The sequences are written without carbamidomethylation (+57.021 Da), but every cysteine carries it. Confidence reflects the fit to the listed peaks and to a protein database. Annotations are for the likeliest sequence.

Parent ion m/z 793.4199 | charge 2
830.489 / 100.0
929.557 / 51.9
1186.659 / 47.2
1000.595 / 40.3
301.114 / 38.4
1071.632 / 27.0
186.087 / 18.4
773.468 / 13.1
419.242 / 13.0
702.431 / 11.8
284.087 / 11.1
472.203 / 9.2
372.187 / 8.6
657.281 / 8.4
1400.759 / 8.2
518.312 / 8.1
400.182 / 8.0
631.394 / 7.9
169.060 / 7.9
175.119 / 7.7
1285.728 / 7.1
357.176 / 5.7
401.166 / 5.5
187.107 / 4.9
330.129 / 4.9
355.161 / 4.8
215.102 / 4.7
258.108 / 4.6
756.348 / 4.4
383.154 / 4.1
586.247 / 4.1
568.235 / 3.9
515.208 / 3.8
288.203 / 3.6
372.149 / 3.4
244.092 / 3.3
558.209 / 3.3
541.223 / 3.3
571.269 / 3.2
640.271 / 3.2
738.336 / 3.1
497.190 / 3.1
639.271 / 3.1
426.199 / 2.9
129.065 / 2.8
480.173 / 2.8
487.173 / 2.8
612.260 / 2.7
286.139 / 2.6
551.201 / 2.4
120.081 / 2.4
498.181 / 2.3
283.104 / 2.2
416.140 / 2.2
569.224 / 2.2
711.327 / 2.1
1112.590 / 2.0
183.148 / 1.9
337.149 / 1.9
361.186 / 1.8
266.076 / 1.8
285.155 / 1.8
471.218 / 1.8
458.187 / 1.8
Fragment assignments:
129.065: int(GA)
169.060: b2-NH3
175.119: y1
186.087: b2
187.107: int(DV-CO)
215.102: int(DV)
244.092: int(QD)
258.108: int(DAA)
283.104: b3-H2O
284.087: b3-NH3
286.139: int(VDA)
288.203: y2
301.114: b3
330.129: int(DVD)
357.176: int(VDAA)
372.187: a4
383.154: b4-NH3
400.182: b4
401.166: int(DVDA)
419.242: y3
458.187: int(QDVD)
498.181: b5-NH3
515.208: b5
518.312: y4
568.235: b6-H2O
569.224: b6-NH3
586.247: b6
631.394: y5
639.271: b7-H2O
657.281: b7
702.431: y6
738.336: b8-H2O
756.348: b8
773.468: y7
830.489: y8
929.557: y9
1000.595: y10
1071.632: y11
1186.659: y12
1285.728: y13
1400.759: y14
Matches: {"GQDVDAAVGAALVMLR": "confident, 99%"}
Calculated monoisotopic mass: 1584.8294 Da
Precursor error: -2.6 ppm
Share of listed intensity explained: 89%
Protein's organism: Homo sapiens
Residues whose order the peaks leave open: G1-Q2

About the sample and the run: The biological material was derived from Homo sapiens. These are HCD spectra.